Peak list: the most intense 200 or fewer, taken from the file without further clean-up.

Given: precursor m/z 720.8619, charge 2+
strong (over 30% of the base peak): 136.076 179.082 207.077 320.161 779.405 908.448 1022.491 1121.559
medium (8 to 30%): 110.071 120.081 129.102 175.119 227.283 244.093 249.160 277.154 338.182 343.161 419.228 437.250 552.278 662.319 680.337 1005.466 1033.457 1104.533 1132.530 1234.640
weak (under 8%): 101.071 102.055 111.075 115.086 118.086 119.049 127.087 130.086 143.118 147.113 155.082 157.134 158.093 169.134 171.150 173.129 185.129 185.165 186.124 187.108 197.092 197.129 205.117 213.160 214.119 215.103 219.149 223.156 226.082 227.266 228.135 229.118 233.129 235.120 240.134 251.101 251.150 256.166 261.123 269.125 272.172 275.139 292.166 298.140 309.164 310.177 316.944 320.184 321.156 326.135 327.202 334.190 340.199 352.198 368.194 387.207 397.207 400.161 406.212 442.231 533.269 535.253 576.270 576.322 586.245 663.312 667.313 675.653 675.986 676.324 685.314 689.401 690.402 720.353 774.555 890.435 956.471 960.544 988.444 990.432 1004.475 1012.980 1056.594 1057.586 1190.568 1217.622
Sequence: (carb)-YIVNEVQDVYR
Estimated confidence: 0.90
Close rivals: nothing close
PTMs: carbamylation on the N-terminus
Formula: C64H97N17O21
Calculated mass: 1439.7045 Da
Precursor error: +3.3 ppm
Cleavages seen: 10 of 10
Residues the ladder does not order: none
Assignments: 1022.491 (y8) | 207.077 (b1) | 179.082 (a1) | 1121.559 (y9) | 320.161 (b2) | 136.076 (imm(Y)) | 779.405 (y6) | 908.448 (y7) | 680.337 (y5) | 437.250 (y3) | 343.161 (internal VNE) | 175.119 (y1) | 1234.640 (y10) | 244.093 (internal NE) | 552.278 (y4) | 1005.466 (y8-NH3) | 1104.533 (y9-NH3) | 338.182 (y2) | 419.228 (b3) | 662.319 (b5) | 214.119 (internal VN) | 185.165 (internal IV-CO) | 101.071 (imm(Q)) | 663.312 (y5-NH3) | 890.435 (y7-H2O) | 213.160 (internal IV) | 102.055 (imm(E)) | 292.166 (a2) | 327.202 (internal IVN) | 1004.475 (b8) | 228.135 (internal VQ) | 226.082 (internal NE-H2O) | 321.156 (y2-NH3) | 442.231 (internal VNEV) | 535.253 (y4-NH3) | 1217.622 (y10-NH3) | 187.108 (internal DV-CO) | 158.093 (y1-NH3) | 533.269 (b4) | 215.103 (internal DV) | 186.124 (internal VN-CO) | 229.118 (internal EV)

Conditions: Proteolysis: trypsin. Fragmentation | HCD.